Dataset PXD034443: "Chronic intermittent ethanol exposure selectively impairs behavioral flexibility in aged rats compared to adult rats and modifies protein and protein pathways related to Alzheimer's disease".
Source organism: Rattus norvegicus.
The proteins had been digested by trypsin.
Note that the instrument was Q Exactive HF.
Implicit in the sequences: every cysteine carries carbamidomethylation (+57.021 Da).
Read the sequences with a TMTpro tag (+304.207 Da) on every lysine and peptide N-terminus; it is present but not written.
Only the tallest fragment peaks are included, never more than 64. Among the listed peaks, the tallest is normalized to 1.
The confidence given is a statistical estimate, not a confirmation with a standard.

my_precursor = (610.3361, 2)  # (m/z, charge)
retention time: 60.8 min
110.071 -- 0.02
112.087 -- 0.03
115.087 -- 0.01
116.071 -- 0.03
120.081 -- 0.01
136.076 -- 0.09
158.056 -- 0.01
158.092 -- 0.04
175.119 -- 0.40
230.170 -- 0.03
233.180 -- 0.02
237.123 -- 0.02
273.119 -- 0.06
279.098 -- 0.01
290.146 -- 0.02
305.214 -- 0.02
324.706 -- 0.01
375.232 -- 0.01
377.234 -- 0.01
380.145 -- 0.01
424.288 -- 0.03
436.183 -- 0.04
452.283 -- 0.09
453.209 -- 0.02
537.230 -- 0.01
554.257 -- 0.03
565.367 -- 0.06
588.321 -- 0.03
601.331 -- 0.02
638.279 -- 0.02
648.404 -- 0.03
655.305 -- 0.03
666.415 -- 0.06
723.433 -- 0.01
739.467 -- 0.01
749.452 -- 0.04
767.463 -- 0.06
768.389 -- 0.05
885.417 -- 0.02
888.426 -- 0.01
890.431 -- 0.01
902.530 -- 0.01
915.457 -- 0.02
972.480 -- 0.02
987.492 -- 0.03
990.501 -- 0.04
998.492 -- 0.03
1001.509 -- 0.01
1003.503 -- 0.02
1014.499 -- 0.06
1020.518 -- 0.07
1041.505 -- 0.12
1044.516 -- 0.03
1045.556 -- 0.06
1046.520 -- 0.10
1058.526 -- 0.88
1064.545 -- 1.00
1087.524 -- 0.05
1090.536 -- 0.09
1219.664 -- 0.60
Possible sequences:
#1 FLTTYDR	confident
Modifications: only the fixed ones | Monoisotopic mass: 1218.6569 Da | Intensity explained: 40% | Cleavages seen: 6 of 6 | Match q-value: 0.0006 | Protein: Phosphatidylinositol 5-phosphate 4-kinase type-2 beta (Pip4k2b, O88377) | Residues whose order the peaks leave open: none
Annotation: 175.119 = y1 | 290.146 = y2 | 453.209 = y3 | 554.257 = y4 | 655.305 = y5 | 768.389 = y6 | 452.283 = b1 | 565.367 = b2 | 666.415 = b3 | 767.463 = b4 | 1045.556 = b6 | 158.092 = y1-NH3 | 273.119 = y2-NH3 | 436.183 = y3-NH3 | 537.230 = y4-NH3 | 638.279 = y5-NH3 | 648.404 = b3-H2O | 749.452 = b4-H2O | 424.288 = a1 | 739.467 = a4 | 601.331 = precursor-H2O++ | 1219.664 = precursor | 380.145 = internal TYD | 112.087 = imm(R-NH3) | 120.081 = imm(F) | 136.076 = imm(Y) | 305.214 = tag ion